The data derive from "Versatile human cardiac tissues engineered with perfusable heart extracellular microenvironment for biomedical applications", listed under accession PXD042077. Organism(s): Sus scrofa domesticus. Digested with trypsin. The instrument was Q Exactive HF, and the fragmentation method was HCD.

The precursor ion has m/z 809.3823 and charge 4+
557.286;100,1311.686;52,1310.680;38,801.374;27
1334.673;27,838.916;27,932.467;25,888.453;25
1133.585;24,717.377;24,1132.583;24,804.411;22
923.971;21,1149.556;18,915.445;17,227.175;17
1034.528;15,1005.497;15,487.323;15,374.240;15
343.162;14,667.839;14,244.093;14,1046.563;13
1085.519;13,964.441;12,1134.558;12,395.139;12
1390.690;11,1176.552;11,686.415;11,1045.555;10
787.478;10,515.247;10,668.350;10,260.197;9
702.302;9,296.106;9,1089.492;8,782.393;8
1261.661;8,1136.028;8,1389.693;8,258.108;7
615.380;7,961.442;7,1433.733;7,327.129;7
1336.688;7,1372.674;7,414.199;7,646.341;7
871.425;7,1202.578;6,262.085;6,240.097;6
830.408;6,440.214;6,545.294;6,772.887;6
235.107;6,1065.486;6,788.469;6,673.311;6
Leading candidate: VDKGDTGQYTC[+57.0215]YAVNEVGKDSC[+57.0215]TAQLNIK
Confidence: 99%
Mods: carbamidomethylation on C11 and carbamidomethylation on C22; Molecular formula: C135H216N38O50S2; Theoretical neutral mass: 3233.4969 Da; Intensity explained: 43%; Cleavages seen: 19 of 28; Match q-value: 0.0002; Order taken from the database: V1-D5, T6-G7, N15-E16, G18-K19, S21-C22, I28-K29
Fragment assignments:
* 260.20 = y2+
* 343.16 = internal VNE
* 374.24 = y3+
* 395.14 = internal C[+57.0215]YA
* 414.20 = internal AVNE
* 487.32 = y4+
* 515.25 = b5+
* 615.38 = y5+
* 667.84 = y12++
* 673.31 = b7+
* 686.42 = y6+
* 717.38 = y13++
* 772.89 = y14-H2O++
* 787.48 = y7+
* 801.37 = b8+
* 830.41 = y15-NH3++
* 838.92 = y15++
* 888.45 = y16++
* 915.45 = y17-NH3++
* 923.97 = y17++
* 964.44 = b9+
* 1005.50 = y18++
* 1034.53 = y9+
* 1065.49 = b10+
* 1085.52 = y19++
* 1136.03 = y20++
* 1149.56 = y10+
* 1334.67 = y12+
* 1433.73 = y13+
Likely also present: LLEQSIQSAQEIEK/2 at m/z 808.43, with b2+ 227.18, y5+ 646.34, y7+ 804.41, y8+ 932.47, y9+ 1045.56, y10+ 1132.58, y12+ 1389.69